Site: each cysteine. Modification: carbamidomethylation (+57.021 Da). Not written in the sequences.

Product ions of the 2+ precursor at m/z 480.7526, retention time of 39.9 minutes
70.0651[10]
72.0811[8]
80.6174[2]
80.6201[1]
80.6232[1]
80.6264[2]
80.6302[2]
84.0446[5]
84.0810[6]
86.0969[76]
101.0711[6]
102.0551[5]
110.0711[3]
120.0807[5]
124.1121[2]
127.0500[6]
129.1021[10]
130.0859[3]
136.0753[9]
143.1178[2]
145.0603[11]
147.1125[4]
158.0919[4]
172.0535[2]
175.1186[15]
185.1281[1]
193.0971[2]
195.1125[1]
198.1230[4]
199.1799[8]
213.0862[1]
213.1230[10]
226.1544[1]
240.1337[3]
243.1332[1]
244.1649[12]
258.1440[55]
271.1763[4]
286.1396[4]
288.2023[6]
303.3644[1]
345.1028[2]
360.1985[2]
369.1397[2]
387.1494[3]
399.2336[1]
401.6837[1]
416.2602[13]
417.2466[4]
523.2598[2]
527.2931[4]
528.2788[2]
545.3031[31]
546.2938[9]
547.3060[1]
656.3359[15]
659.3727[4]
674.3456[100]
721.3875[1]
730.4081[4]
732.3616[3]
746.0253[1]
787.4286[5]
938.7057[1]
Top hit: ETALEELR (confident)
Formula: C40H69N11O16
Calculated monoisotopic mass: 959.4924 Da
Error: -1.8 ppm
Intensity explained: 27%
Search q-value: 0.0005
Observed mass: 959.491 Da
Order not fixed by the main ion series: E1-T2
Assigned peaks:
mz,ion
175.12,y1
288.20,y2
417.25,y3
546.29,y4
659.37,y5
730.41,y6
158.09,y1-NH3
271.18,y2-NH3
399.23,y3-H2O
528.28,y4-H2O
213.09,b2-H2O
102.06,a1
84.04,E-H2O immonium
86.10,L/I immonium

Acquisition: Taxon: Schistosoma mansoni. Recorded for this sample: material: esophageal fragment of adult worm; time: adult, 45 days after mouse infection. Proteolysis was carried out with trypsin. Spectra from Q Exactive HF.